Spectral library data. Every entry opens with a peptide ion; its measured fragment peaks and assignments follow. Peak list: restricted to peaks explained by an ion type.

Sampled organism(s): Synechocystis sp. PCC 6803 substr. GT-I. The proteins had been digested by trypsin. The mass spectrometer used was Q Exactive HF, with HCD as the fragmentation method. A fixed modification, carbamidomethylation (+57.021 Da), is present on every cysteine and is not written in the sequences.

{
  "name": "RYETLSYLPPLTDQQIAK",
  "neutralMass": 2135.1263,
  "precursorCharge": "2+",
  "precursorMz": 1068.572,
  "m_z": [147.113, 218.150, 331.234, 587.351, 652.331, 663.347, 702.380, 803.425, 903.454, 913.442, 998.532, 1013.563, 1026.526, 1059.567, 1060.063, 1110.616, 1123.579, 1333.714, 1434.757, 1549.792, 1677.856, 1805.902, 1918.995],
  "h": [6, 11, 8, 11, 4, 4, 4, 4, 5, 14, 19, 4, 100, 4, 10, 55, 7, 9, 5, 15, 5, 6, 6],
  "label": ["y(1)", "y(2)", "y(3)", "y(5)", "PPLTDQ internal", "b(5)", "y(6)", "y(7)", "b(15)++", "b(7)", "a(8)", "y(9)", "b(8)", "parent-H2O++", "parent-NH3++", "y(10)", "b(9)", "b(11)", "b(12)", "b(13)", "b(14)", "b(15)", "b(16)"]
}
ID confidence: 99%